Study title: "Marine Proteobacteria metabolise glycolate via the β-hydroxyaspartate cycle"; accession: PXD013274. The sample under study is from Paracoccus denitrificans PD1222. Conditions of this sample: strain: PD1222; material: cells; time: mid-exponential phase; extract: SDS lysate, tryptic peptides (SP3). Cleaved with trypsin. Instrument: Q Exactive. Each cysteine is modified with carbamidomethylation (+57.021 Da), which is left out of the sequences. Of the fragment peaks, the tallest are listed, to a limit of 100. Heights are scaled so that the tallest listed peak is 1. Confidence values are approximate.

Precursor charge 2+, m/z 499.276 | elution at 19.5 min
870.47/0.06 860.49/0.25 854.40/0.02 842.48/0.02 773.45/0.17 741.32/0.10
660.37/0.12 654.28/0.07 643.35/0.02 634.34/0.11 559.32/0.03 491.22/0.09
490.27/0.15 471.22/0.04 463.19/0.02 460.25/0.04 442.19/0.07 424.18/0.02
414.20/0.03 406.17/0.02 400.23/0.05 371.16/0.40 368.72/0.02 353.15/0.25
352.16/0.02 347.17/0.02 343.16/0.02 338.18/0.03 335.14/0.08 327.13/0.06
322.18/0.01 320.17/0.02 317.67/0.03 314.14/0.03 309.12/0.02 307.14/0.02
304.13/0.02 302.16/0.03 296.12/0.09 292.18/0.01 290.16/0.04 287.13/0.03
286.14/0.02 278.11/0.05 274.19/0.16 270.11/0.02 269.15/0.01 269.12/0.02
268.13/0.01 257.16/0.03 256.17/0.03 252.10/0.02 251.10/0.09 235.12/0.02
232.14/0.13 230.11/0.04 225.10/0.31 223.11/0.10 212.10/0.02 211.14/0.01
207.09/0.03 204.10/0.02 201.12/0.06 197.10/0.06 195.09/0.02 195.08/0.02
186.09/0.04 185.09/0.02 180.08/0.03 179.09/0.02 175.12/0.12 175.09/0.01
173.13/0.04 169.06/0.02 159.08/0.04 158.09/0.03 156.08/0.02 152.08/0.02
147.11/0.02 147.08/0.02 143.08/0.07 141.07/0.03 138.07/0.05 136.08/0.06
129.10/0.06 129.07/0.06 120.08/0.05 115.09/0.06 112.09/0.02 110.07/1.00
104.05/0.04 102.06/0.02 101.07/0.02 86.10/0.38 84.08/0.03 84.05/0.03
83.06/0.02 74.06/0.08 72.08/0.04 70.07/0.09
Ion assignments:
y1 175.12
y2 274.19
y4 460.25
y5 559.32
y6 660.37
y7 773.45
y8 860.49
b2 225.10
b3 338.18
y1-NH3 158.09
y2-NH3 257.16
y8-H2O 842.48
b2-H2O 207.09
b3-H2O 320.17
a2 197.10
prec-H2O^2+ 490.27
SI-CO internal 173.13
SI internal 201.12
VGE-H2O internal 268.13
VGE internal 286.14
V immonium 72.08
T immonium 74.06
E-H2O immonium 84.05
L/I immonium 86.10
E immonium 102.06
H immonium 110.07
R-NH3 immonium 112.09
Proposed peptides:
1. HSITVGEVR - 99%
Modifications: none
Elemental formula: C42H72N14O14
Calculated monoisotopic mass: 996.5352 Da
Explained intensity: 49%
Cleavages seen: 7 of 8
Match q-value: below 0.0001
From protein: Ribosome-binding factor A (rbfA, A1B5T9)
Protein positions: 44-52
Taxon: Paracoccus denitrificans
Observed mass: 996.537 Da